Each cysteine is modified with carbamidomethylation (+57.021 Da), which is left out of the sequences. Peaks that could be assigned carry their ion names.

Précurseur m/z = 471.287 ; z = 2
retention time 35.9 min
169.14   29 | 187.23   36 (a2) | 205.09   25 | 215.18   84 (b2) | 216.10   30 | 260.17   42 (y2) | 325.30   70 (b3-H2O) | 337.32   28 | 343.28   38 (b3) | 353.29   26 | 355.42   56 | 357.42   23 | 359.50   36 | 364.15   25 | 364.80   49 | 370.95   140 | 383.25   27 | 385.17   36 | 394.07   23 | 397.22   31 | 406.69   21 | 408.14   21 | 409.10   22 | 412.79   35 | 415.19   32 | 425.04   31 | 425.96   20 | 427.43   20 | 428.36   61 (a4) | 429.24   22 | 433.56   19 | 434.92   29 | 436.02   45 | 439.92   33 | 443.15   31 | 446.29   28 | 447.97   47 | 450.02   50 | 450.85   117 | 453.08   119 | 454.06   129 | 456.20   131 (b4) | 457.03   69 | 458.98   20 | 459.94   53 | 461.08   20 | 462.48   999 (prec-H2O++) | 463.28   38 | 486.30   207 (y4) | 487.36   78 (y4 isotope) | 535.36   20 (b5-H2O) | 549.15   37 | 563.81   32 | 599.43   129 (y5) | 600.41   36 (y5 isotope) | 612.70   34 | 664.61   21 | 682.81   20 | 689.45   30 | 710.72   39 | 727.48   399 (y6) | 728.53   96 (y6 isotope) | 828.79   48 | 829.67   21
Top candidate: LTQLPELK (prob. 0.98)
Formula: C43H76N10O13
Bonds covered: 4 of 7
Neutral mass: 940.559 Da
Stretches of unproven order: L1-T2, P5-E6, L7-K8

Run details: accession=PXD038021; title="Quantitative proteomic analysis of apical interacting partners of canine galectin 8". Organism: Canis lupus familiaris. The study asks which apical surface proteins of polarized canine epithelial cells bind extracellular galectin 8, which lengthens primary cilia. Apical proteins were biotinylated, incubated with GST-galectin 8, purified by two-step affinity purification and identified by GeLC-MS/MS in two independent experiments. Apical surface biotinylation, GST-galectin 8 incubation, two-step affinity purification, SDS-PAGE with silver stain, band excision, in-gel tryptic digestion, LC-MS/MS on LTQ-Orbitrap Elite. Conditions of this sample: treatment: GST-galectin 8 pull-down; extract: apical biotinylation and two-step affinity purification. The enzyme used for digestion was trypsin. Spectra were acquired by CID fragmentation; the instrument was LTQ Orbitrap Elite. MS2 resolution: low (0.5 m/z tolerance).